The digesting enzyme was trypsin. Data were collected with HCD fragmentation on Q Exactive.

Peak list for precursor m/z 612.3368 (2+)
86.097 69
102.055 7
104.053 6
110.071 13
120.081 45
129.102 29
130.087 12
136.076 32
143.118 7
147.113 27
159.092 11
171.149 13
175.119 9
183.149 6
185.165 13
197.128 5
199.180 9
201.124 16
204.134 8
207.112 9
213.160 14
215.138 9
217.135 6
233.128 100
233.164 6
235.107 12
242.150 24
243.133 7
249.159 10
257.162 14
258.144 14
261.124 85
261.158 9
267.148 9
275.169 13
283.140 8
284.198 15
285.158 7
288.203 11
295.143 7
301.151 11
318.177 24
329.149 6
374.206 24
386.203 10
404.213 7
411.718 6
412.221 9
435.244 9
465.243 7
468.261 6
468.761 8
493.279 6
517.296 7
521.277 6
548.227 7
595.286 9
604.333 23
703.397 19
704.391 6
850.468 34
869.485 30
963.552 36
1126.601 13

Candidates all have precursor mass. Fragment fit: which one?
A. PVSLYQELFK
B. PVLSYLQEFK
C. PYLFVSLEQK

It's C: PYLFVSLEQK. How many b and y ions match? 3 for A, 3 for B and 12 for C.

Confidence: 99%
Peak identities:
233.128,a2
261.124,b2
86.097,imm L/I
120.081,imm F
963.552,y8
850.468,y7
136.076,imm Y
129.102,y1-H2O
147.113,y1
374.206,b3
604.333,y5
703.397,y6
201.124,SL internal
258.144,y2-NH3
257.162,y2-H2O
1126.601,y9
275.169,y2
130.087,y1-NH3
386.203,y3-H2O
215.138,LE-CO internal
261.158,LF internal
404.213,y3
102.055,imm E
517.296,y4
243.133,LE internal
521.277,b4
233.164,LF-CO internal
493.279,a4